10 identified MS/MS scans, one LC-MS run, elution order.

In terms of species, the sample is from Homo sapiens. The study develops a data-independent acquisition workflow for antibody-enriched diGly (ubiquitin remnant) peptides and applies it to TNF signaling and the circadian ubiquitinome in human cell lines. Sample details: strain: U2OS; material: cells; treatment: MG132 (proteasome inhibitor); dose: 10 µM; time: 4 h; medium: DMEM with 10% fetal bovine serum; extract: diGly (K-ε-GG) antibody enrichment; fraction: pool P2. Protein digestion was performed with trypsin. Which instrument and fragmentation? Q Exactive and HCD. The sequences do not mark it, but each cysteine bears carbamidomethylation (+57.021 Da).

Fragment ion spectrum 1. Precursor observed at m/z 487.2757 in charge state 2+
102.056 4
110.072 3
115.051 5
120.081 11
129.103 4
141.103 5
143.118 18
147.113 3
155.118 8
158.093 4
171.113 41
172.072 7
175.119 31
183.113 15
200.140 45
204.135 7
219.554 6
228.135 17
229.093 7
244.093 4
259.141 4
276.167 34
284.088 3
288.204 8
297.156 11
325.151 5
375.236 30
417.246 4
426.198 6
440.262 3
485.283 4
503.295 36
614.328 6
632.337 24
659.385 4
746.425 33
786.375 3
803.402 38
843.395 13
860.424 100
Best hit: NISK[+114.0429]EIR - confident
Calculated monoisotopic mass: 972.5352 Da; Protein: Cytoplasmic dynein 2 heavy chain 1 (DYNC2H1, Q8NCM8)
Interpreted peaks: 102.056 (imm E); 158.093 (y1-NH3+); 175.119 (y1+); 200.140 (a2+); 228.135 (b2+); 288.204 (y2+); 297.156 (b3-H2O+); 417.246 (y3+); 659.385 (y4+)

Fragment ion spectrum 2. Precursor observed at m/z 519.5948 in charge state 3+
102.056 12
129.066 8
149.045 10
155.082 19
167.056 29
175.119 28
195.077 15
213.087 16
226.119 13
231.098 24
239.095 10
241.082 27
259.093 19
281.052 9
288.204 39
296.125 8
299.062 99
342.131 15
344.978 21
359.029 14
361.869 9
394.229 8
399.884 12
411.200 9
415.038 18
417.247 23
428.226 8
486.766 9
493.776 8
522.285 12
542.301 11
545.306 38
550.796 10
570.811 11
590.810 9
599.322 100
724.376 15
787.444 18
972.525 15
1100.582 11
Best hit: EETPGAGQK[+114.0429]QELR - confident
Calculated monoisotopic mass: 1555.7590 Da; Protein: Equilibrative nucleobase transporter 1 (SLC43A3, Q8NBI5)
Interpreted peaks: 102.056 (a1+); 129.066 (GA internal); 155.082 (PG internal); 175.119 (y1+); 226.119 (PGA internal); 231.098 (a2+); 241.082 (b2-H2O+); 259.093 (b2+); 288.204 (y2+); 342.131 (b3-H2O+); 394.229 (y5++); 399.884 (y10+++); 411.200 (PGAGQ internal); 417.247 (y3+); 428.226 (GQK[+114.0429] internal); 486.766 (y7++); 522.285 (y8++); 545.306 (y4+); 550.796 (y9++); 590.810 (y10-NH3++); 599.322 (y10++); 787.444 (y5+); 972.525 (y7+); 1100.582 (y9+)

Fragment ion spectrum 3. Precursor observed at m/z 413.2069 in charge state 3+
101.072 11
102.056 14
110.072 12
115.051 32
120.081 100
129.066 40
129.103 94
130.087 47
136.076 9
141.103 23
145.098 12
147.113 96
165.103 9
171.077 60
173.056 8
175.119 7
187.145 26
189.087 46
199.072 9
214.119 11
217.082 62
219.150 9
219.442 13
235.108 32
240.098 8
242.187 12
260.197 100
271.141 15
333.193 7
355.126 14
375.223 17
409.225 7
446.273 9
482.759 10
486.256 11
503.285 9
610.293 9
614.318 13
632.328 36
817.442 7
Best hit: TDFK[+114.0429]EQDIK - confident
Calculated monoisotopic mass: 1236.5986 Da; Protein: E3 ubiquitin-protein ligase listerin (LTN1, O94822)
Interpreted peaks: 101.072 (imm Q); 102.056 (imm E); 120.081 (imm F); 129.103 (y1-H2O+); 130.087 (y1-NH3+); 147.113 (y1+); 189.087 (a2+); 199.072 (b2-H2O+); 217.082 (b2+); 242.187 (y2-H2O+); 260.197 (y2+); 375.223 (y3+); 486.256 (y4-NH3+); 503.285 (y4+); 614.318 (y5-H2O+); 632.328 (y5+)

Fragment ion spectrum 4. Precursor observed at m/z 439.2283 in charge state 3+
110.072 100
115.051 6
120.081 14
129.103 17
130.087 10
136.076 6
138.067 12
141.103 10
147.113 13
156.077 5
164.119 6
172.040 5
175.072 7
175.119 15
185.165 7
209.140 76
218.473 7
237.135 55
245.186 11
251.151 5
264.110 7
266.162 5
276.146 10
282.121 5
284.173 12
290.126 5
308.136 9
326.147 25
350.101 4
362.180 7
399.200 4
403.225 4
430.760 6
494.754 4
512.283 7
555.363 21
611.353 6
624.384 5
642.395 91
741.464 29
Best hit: DSM[+15.9949]LK[+114.0429]VLDHK - confident
Calculated monoisotopic mass: 1314.6602 Da; Protein: Histone deacetylase complex subunit SAP130 (SAP130, Q9H0E3)
Interpreted peaks: 110.072 (imm H); 129.103 (y1-H2O+); 130.087 (y1-NH3+); 147.113 (y1+); 175.072 (a2+); 266.162 (y2-H2O+); 284.173 (y2+); 350.101 (b3+); 399.200 (y3+); 512.283 (y4+); 611.353 (y5+)

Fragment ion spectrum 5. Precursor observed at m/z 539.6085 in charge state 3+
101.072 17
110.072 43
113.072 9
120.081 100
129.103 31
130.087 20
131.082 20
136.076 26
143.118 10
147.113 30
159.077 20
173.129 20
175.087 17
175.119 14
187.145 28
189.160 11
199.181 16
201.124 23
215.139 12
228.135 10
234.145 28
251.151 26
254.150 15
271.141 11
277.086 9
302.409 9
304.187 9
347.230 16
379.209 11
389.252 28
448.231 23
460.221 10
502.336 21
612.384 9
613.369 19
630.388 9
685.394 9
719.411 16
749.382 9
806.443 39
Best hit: TDM[+15.9949]EFTFVQLK[+114.0429]K - fairly confident
Calculated monoisotopic mass: 1615.7916 Da; Protein: Keratin, type II cytoskeletal 80 (KRT80, Q6KB66)
Interpreted peaks: 101.072 (imm Q); 120.081 (imm F); 129.103 (y1-H2O+); 130.087 (y1-NH3+); 147.113 (y1+); 389.252 (y2+); 502.336 (y3+); 612.384 (y4-H2O+); 613.369 (y4-NH3+); 630.388 (y4+); 749.382 (y11-H2O++)

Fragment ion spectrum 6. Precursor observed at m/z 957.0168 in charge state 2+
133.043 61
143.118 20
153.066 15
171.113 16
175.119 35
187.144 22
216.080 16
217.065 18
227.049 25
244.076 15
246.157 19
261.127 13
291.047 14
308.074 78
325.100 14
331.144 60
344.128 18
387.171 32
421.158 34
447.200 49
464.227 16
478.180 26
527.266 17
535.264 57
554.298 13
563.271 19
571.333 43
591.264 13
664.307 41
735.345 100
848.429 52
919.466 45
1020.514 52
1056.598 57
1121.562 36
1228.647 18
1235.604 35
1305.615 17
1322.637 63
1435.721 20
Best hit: ASAQTLLGDPFLQPGK[+114.0429]R - fairly confident
Calculated monoisotopic mass: 1912.0167 Da; Protein: Mitogen-activated protein kinase kinase kinase 6 (MAP3K6, O95382)
Interpreted peaks: 175.119 (y1+); 554.298 (b6-H2O+); 571.333 (y4+); 1056.598 (y8+); 1228.647 (y10+)

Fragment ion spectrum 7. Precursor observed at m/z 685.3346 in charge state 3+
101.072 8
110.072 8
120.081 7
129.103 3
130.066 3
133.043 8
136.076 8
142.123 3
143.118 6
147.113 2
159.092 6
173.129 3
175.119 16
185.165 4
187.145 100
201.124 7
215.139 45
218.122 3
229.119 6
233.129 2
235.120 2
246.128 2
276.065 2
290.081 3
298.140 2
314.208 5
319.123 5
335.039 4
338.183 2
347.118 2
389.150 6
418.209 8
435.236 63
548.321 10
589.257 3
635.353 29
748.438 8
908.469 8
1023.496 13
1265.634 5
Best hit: TLVECWK[+114.0429]DCLSIPYR - confident
Calculated monoisotopic mass: 2052.9761 Da; Protein: DNA-dependent protein kinase catalytic subunit (PRKDC, P78527)
Interpreted peaks: 133.043 (imm C(cam)); 136.076 (imm Y); 159.092 (imm W); 173.129 (LS-CO internal); 175.119 (y1+); 187.145 (a2+); 201.124 (LS internal); 215.139 (b2+); 218.122 (y3++); 229.119 (VE internal); 276.065 (DC internal); 290.081 (EC internal); 314.208 (b3+); 319.123 (CW-CO internal); 338.183 (y2+); 347.118 (CW internal); 389.150 (VEC internal); 418.209 (y3-NH3+); 435.236 (y3+); 548.321 (y4+); 589.257 (CWK[+114.0429] internal); 635.353 (y5+); 748.438 (y6+); 908.469 (y7+); 1023.496 (y8+); 1265.634 (y9+)

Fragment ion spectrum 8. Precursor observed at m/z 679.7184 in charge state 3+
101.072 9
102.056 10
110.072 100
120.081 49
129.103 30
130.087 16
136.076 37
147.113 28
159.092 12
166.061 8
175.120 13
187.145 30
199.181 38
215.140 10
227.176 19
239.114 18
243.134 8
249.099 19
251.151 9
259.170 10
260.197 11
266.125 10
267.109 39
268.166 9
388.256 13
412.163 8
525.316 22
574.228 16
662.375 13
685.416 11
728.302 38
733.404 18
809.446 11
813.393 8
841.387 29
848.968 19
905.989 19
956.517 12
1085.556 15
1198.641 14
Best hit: LLNPDDLREEIVK[+114.0429]AGLK - fairly confident
Calculated monoisotopic mass: 2036.1266 Da; Protein: Ankyrin repeat and LEM domain-containing protein 2 (ANKLE2, Q86XL3)
Interpreted peaks: 102.056 (imm E); 129.103 (y1-H2O+); 130.087 (y1-NH3+); 147.113 (y1+); 199.181 (a2+); 227.176 (b2+); 260.197 (y2+); 388.256 (y4+); 685.416 (y11++); 848.968 (y14++); 905.989 (y15++)
Probably co-isolated: HEYGSPGILEFFHHQLK [z=3] - 267.109 (b2+); 525.316 (y4+); 574.228 (b5+); 662.375 (y5+); 728.302 (b7+); 809.446 (y6+); 841.387 (b8+); 956.517 (y7+); 1085.556 (y8+); 1198.641 (y9+)

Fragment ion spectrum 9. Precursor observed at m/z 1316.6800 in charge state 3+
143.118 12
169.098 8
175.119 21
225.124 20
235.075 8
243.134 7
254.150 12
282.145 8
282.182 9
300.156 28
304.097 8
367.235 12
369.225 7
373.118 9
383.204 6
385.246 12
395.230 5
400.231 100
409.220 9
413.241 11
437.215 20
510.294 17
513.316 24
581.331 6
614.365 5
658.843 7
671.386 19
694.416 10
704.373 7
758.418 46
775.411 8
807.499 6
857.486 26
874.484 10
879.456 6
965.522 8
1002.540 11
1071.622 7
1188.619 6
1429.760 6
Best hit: HEGLPGLAVQWGAIGDVGILVETM[+15.9949]STNDTIVSGTLPQR - fairly confident
Calculated monoisotopic mass: 3947.0099 Da; Protein: Fatty acid synthase (FASN, P49327)
Interpreted peaks: 175.119 (y1+); 235.075 (M[+15.9949]S internal); 282.145 (EGL-H2O internal); 300.156 (EGL internal); 383.204 (y3-NH3+); 400.231 (y3+); 409.220 (a4+); 437.215 (b4+); 513.316 (y4+); 614.365 (y5+); 658.843 (b13++); 671.386 (y6+); 704.373 (b7+); 758.418 (y7+); 775.411 (b8+); 857.486 (y8+); 874.484 (b9+); 879.456 (b18++); 1002.540 (b10+); 1071.622 (y10+); 1188.619 (b11+); 1429.760 (b14+)

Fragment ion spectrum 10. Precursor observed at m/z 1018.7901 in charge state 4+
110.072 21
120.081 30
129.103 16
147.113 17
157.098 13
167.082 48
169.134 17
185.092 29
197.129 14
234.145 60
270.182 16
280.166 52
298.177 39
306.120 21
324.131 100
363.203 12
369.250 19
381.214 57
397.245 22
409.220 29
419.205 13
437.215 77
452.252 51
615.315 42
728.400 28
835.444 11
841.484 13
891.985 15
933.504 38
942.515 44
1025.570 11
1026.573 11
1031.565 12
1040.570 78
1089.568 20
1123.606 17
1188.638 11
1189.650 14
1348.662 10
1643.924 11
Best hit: EGHLPSILSM[+15.9949]IHPQLLTPVPSLVFTCVM[+15.9949]TLLYAFSK - fairly confident
Calculated monoisotopic mass: 4071.1287 Da; Protein: Large neutral amino acids transporter small subunit 1 (SLC7A5, Q01650)
Interpreted peaks: 110.072 (imm H); 120.081 (imm F); 129.103 (y1-H2O+); 147.113 (y1+); 157.098 (PS-CO internal); 167.082 (PS-H2O internal); 169.134 (PV-CO internal); 185.092 (PS internal); 197.129 (PV internal); 234.145 (y2+); 280.166 (LPS-H2O internal); 298.177 (LPS internal); 306.120 (b3-H2O+); 324.131 (b3+); 363.203 (y3-H2O+); 381.214 (y3+); 397.245 (VPSL internal); 409.220 (a4+); 419.205 (b4-H2O+); 437.215 (b4+); 452.252 (y4+); 615.315 (y5+); 728.400 (y6+); 835.444 (b15++); 841.484 (y7+); 891.985 (b16++); 933.504 (b17-H2O++); 1025.570 (y9-CH4SO+); 1026.573 (y9-CH4SO+ isotope); 1031.565 (b19-H2O++); 1040.570 (b19++); 1089.568 (y9+); 1123.606 (b21-H2O++); 1188.638 (y10+); 1189.650 (y10+ isotope); 1348.662 (y11+)